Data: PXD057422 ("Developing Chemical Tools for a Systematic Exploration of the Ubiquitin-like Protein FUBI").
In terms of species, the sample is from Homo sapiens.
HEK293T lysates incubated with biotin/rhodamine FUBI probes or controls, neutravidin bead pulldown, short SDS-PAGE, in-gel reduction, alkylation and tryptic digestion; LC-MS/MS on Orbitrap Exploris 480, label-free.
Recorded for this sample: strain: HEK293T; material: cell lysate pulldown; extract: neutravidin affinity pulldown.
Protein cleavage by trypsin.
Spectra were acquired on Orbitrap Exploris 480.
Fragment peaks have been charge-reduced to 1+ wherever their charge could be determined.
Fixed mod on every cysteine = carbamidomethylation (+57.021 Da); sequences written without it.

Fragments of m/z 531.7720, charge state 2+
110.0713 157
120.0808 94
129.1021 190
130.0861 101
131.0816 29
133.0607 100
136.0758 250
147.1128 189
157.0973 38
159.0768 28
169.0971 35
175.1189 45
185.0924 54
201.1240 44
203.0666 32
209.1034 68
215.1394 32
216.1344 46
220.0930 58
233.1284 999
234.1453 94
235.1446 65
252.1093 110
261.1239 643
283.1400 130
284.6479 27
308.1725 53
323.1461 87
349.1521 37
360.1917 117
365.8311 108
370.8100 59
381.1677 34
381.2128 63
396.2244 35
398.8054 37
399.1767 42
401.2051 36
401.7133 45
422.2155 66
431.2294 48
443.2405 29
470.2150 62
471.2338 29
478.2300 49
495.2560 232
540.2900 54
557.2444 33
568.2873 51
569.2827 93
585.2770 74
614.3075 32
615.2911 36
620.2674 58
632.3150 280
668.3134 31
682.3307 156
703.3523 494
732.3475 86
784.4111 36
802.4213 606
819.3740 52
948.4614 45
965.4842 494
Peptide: PYVAHNFSK
Assignment confidence: secure, 99%
Modified residues: none
Formula: C50H71N13O13
Calculated monoisotopic mass: 1061.5294 Da
Intensity explained: 81%
Cleavages seen: 8 of 8
Taxon: Homo sapiens
Specificity: one end was not made by the enzyme
Order taken from the database: none
Fragment matches:
110.0713 157 imm. H
120.0808 94 imm. F
129.1021 190 y1-18
130.0861 101 y1-17
131.0816 29 n/a
133.0607 100 n/a
136.0758 250 imm. Y
147.1128 189 y1
157.0973 38 n/a
159.0768 28 n/a
169.0971 35 n/a
175.1189 45 n/a
185.0924 54 n/a
201.1240 44 n/a
203.0666 32 n/a
209.1034 68 internal AH
215.1394 32 n/a
216.1344 46 y2-18
220.0930 58 n/a
233.1284 999 a2
234.1453 94 y2
235.1446 65 n/a
252.1093 110 internal HN
261.1239 643 b2
283.1400 130 n/a
284.6479 27 b5^2
308.1725 53 internal VAH
323.1461 87 internal AHN
349.1521 37 internal NFS
360.1917 117 b3
365.8311 108 n/a
370.8100 59 n/a
381.1677 34 n/a
381.2128 63 y3
396.2244 35 n/a
398.8054 37 n/a
399.1767 42 internal HNF
401.2051 36 n/a
401.7133 45 y7^2
422.2155 66 internal VAHN
431.2294 48 b4
443.2405 29 n/a
470.2150 62 internal AHNF
471.2338 29 internal YVAH
478.2300 49 y4-17
495.2560 232 y4
540.2900 54 a5
557.2444 33 n/a
568.2873 51 b5
569.2827 93 n/a
585.2770 74 n/a
614.3075 32 y5-18
615.2911 36 y5-17
620.2674 58 n/a
632.3150 280 y5
668.3134 31 n/a
682.3307 156 b6
703.3523 494 y6
732.3475 86 n/a
784.4111 36 y7-18
802.4213 606 y7
819.3740 52 n/a
948.4614 45 y8-17
965.4842 494 y8